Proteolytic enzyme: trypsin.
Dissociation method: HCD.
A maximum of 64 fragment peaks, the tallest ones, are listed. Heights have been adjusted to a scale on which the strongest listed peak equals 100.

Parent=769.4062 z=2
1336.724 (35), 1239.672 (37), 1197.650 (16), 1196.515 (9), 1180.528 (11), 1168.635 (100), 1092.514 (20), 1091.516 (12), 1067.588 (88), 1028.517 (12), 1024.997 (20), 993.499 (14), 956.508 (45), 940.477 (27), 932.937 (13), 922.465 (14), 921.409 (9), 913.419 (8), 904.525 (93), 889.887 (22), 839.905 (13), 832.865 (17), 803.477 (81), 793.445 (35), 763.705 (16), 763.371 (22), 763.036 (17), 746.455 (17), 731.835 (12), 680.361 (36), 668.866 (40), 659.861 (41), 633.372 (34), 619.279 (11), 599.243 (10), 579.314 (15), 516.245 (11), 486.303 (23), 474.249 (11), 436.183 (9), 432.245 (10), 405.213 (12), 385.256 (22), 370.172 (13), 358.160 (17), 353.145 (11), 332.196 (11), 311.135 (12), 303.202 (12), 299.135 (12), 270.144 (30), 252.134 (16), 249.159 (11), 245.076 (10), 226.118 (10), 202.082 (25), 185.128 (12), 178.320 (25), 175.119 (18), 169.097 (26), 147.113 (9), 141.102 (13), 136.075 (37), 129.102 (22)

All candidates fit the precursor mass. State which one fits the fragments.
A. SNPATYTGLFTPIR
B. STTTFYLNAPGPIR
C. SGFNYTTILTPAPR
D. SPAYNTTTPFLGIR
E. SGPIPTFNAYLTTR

Answer: A, SNPATYTGLFTPIR. A count of matched b and y ions gives 15 for A, 2 for B, 1 for C, 3 for D and 1 for E.

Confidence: 99%
Annotated peaks: 136.075 -> immonium Y, 141.102 -> internal PA-CO, 169.097 -> internal PA, 175.119 -> y1, 202.082 -> b2, 252.134 -> internal PAT-H2O, 270.144 -> internal PAT, 299.135 -> b3, 353.145 -> b4-NH3, 370.172 -> b4, 385.256 -> y3, 486.303 -> y4, 633.372 -> y5, 659.861 -> y12-H2O²⁺, 668.866 -> y12²⁺, 746.455 -> y6, 803.477 -> y7, 904.525 -> y8, 1067.588 -> y9, 1168.635 -> y10, 1239.672 -> y11, 1336.724 -> y12
Probably mixed in: KEFNKDGM[Oxidation]DVGPQSDNVQLYITFEGVK (4+, m/z 769.38): 147.113 -> y1, 303.202 -> y3, 405.213 -> b3, 432.245 -> y4, 579.314 -> y5, 680.361 -> y6, 793.445 -> y7, 956.508 -> y8, 1180.528 -> b10, 1197.650 -> y10